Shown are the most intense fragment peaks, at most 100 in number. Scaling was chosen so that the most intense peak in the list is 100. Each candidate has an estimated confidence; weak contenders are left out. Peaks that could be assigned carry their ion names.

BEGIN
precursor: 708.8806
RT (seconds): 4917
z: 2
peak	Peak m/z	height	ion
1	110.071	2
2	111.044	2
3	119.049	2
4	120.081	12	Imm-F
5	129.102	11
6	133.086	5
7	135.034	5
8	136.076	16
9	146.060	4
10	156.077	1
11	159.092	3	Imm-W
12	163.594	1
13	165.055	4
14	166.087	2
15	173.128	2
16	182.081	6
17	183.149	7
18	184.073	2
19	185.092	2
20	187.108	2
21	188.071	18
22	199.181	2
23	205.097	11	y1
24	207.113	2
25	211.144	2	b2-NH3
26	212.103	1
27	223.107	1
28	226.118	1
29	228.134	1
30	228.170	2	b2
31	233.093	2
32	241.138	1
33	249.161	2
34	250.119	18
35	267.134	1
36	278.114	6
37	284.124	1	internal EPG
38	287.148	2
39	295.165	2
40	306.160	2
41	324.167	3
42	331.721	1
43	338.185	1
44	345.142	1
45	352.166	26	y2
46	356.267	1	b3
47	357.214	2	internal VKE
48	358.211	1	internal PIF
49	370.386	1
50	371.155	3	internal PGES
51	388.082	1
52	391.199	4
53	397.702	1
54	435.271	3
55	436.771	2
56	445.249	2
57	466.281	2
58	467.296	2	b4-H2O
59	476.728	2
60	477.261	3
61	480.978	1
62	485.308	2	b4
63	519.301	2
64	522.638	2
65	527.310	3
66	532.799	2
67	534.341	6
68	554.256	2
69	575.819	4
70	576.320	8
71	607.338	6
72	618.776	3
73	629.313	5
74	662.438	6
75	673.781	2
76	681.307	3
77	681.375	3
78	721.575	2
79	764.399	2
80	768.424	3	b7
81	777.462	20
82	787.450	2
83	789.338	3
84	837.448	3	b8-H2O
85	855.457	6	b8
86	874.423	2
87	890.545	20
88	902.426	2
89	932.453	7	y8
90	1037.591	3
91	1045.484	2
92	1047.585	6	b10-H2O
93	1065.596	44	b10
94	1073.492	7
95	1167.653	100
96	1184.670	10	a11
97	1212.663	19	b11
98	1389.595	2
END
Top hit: KVKEPGESPIFW (prob. 99%)
Modified residues: none
Formula: C68H101N15O18
Mass error: +1.2 ppm
Cleavages seen: 7 of 11
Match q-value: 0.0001
Protein: Tyrosine-protein kinase JAK2 (JAK2, O60674)
Taxon: Homo sapiens
Precursor neutral mass: 1415.747 Da
Residues whose order the peaks leave open: K1-V2, P5-E7, P9-I10

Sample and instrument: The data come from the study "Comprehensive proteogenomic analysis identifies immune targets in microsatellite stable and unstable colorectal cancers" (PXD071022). Source species: Homo sapiens. Sample details: material: primary tumor tissue (colon); clinical group: colorectal adenocarcinoma; extract: HLA class I peptides (W6/32 immunoprecipitation). No protease step here; the peptides were measured undigested. Acquisition instrument: Orbitrap Ascend.